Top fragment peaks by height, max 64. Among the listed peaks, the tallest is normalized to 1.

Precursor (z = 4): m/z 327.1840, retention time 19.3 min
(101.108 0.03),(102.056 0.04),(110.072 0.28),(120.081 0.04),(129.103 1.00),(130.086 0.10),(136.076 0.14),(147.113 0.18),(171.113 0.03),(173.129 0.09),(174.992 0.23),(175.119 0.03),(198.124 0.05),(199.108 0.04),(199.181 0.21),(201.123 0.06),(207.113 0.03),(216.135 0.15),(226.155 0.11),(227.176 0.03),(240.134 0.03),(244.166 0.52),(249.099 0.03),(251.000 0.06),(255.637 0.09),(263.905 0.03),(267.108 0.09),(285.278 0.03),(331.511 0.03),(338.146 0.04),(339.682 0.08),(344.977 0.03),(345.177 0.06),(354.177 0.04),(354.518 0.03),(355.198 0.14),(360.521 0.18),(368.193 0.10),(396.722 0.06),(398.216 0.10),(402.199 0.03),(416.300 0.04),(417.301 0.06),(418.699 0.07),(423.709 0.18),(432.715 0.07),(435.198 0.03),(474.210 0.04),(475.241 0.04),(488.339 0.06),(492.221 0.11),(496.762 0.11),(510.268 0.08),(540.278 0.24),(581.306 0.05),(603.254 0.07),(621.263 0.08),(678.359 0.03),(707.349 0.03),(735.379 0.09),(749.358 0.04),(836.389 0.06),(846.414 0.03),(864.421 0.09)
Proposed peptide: LLSKEGPAHEPK - 99%
PTMs: none
Calculated mass: 1304.7089 Da
Share of listed intensity explained: 76%
Cleavages seen: 10 of 11
Stretches of unproven order: H9-E10
Fragment matches: 147.113 y1 +K, 244.166 y2 +P, 510.268 y4 +HE, 255.637 y4^2+, 581.306 y5 +A, 678.359 y6 +P, 339.682 y6^2+, 735.379 y7 +G, 368.193 y7^2+, 864.421 y8 +E, 432.715 y8^2+, 496.762 y9^2+ +K, 331.511 y9^3+, 540.278 y10^2+ +S, 360.521 y10^3+, 398.216 y11^3+ +L, 227.176 b2 +LL, 129.103 y1-H2O, 130.086 y1-NH3, 226.155 y2-H2O, 355.198 y3-H2O, 846.414 y8-H2O, 423.709 y8-H2O^2+, 199.181 a2, 173.129 internal LS-CO, 198.124 internal SK-H2O, 201.123 internal LS, 216.135 internal SK, 249.099 internal HE-H2O, 267.108 internal HE, 338.146 internal AHE, 345.177 internal SKE, 402.199 internal SKEG, 435.198 internal PAHE, 101.108 immonium K, 102.056 immonium E, 110.072 immonium H

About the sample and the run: Source organism: Homo sapiens. Conditions of this sample: strain: K562; material: nuclear fraction; extract: total protein; method: nanoLC-MS/MS Q Exactive Plus, data-dependent. The proteins underwent trypsin digestion. Tandem mass spectra were obtained by HCD.